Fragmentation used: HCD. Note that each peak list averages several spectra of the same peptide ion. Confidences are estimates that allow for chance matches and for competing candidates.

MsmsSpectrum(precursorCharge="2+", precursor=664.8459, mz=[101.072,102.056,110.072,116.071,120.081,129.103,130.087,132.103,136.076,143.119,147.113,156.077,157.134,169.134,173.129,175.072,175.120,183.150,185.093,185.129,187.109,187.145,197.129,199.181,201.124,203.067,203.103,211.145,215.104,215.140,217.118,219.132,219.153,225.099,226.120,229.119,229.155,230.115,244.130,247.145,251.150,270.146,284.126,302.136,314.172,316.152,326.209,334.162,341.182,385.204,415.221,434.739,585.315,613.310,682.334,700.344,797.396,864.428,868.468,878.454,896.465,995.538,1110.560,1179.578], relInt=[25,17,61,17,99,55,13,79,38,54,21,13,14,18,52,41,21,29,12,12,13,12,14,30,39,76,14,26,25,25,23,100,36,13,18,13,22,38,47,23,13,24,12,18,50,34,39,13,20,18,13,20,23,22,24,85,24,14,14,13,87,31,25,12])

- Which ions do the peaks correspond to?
  132.103 y1 | 219.132 y2 | 334.162 y3 | 247.145 b2 | 613.310 b5 | 700.344 b6 | 797.396 b7 | 896.465 b8 | 995.538 b9 | 1110.560 b10 | 201.124 y2-H2O | 316.152 y3-H2O | 415.221 y4-H2O | 682.334 b6-H2O | 878.454 b8-H2O | 1179.578 b11-H2O | 219.153 a2 | 585.315 a5 | 868.468 a8 | 169.134 internal PV-CO | 175.072 internal DS-CO | 185.093 internal SP | 187.109 internal VD-CO | 197.129 internal PV | 203.067 internal DS | 215.104 internal VD | 225.099 internal HS | 230.115 internal QT | 284.126 internal VDS-H2O | 302.136 internal VDS | 314.172 internal VVD | 101.072 imm. Q | 110.072 imm. H | 120.081 imm. F

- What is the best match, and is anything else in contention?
  VFQTHSPVVDSI (99%)

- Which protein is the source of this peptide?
  Large ribosomal subunit protein bL19 (rplS, P0A7K6), residues 73 to 84.

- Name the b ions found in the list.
  b2, b5, b6, b7, b8, b9 and b10.

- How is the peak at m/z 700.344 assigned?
  At m/z 700.344: b6, corresponding to the first 6 residues (VFQTHS), charge 1+.

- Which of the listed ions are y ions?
  y1, y2 and y3.